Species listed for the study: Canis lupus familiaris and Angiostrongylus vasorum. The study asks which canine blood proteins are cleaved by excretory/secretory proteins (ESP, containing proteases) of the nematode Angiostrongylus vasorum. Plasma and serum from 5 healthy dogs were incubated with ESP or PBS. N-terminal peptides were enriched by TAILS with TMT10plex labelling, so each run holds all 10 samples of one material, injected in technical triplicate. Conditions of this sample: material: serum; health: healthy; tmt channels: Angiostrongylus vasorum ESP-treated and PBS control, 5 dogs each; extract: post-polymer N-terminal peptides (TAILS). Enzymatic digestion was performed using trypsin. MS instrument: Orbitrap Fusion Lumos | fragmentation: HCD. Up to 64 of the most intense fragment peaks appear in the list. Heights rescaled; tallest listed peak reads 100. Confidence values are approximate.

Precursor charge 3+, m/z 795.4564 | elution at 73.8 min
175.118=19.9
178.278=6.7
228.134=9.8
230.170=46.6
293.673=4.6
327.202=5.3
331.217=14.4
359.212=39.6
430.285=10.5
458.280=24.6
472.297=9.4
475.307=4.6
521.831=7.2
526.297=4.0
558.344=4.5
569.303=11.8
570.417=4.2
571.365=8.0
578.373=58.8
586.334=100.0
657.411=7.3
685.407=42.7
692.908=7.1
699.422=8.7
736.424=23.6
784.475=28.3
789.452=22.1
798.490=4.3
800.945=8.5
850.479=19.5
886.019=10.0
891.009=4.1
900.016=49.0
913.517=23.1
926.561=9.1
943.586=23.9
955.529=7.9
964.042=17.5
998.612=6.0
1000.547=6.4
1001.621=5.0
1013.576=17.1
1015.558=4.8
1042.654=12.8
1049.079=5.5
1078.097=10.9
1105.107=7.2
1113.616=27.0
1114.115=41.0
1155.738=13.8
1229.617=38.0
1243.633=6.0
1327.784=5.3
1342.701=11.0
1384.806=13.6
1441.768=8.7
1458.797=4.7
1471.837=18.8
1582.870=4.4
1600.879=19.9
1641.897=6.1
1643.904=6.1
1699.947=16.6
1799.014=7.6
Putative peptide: (tmt)-EVQVVESGGDLVK(tmt)PGGSLR
Conf.: 75%
Alternative assignments: none in contention
Measured neutral mass: 2383.347 Da
Fragment annotation: y1 at 175.118; int VQ at 228.134; intact tag at 230.170; int VQV at 327.202; a1 at 331.217; b1 at 359.212; a2 at 430.285; b2 at 458.280; y7^2 at 472.297; y8^2 at 521.831; a3 at 558.344; int LVK(tmt) at 570.417; y9^2 at 578.373; b3 at 586.334; a4 at 657.411; b4 at 685.407; y12^2 at 692.908; y13^2 at 736.424; b5 at 784.475; precursor-H2O^3 at 789.452; y14^2 at 800.945; y15^2 at 850.479; b13-H2O^2 at 891.009; b13^2 at 900.016; b6 at 913.517; y7-NH3 at 926.561; y7 at 943.586; y17-NH3^2 at 955.529; y17^2 at 964.042; b7 at 1000.547; y18^2 at 1013.576; y8 at 1042.654; b17^2 at 1049.079; y9 at 1155.738; b10 at 1229.617; y11 at 1327.784; b11 at 1342.701; y12 at 1384.806; b12 at 1441.768; y13 at 1471.837; y14-H2O at 1582.870; y14 at 1600.879; y15 at 1699.947; b13 at 1799.014